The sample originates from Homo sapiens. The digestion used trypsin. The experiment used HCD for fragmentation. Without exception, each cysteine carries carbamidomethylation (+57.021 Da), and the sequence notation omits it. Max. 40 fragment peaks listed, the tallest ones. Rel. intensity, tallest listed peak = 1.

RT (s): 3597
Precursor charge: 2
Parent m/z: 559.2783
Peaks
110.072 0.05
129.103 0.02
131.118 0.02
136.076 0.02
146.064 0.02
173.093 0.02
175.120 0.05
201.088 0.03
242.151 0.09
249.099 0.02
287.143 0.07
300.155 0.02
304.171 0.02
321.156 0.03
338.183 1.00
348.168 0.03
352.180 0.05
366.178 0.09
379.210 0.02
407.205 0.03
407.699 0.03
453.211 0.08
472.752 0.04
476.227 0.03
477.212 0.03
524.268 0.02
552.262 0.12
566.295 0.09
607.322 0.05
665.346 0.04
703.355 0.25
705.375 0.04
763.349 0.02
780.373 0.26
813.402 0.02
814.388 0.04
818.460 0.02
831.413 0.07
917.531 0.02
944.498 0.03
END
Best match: (+42.01)-MLQHIDYR (very strong)
Modified residues: acetylation on the N-terminus | Chemical formula: C49H76N14O14S | Mass error: +3.1 ppm | Intensity explained: 88% | Bond coverage: 7 of 7
Fragment matches:
338.18	y2
780.37	b6
703.36	y5
552.26	b4
242.15	internal LQ
566.30	y4
366.18	internal HID
453.21	y3
831.41	y6
287.14	b2
352.18	y5^2
175.12	y1
110.07	imm. H
814.39	y6-NH3
665.35	b5
472.75	y7^2
944.50	y7
321.16	y2-NH3
407.70	y6-NH3^2
407.21	y6-H2O^2
136.08	imm. Y
524.27	a4
763.35	b6-NH3
379.21	internal LQH
813.40	y6-H2O
146.06	a1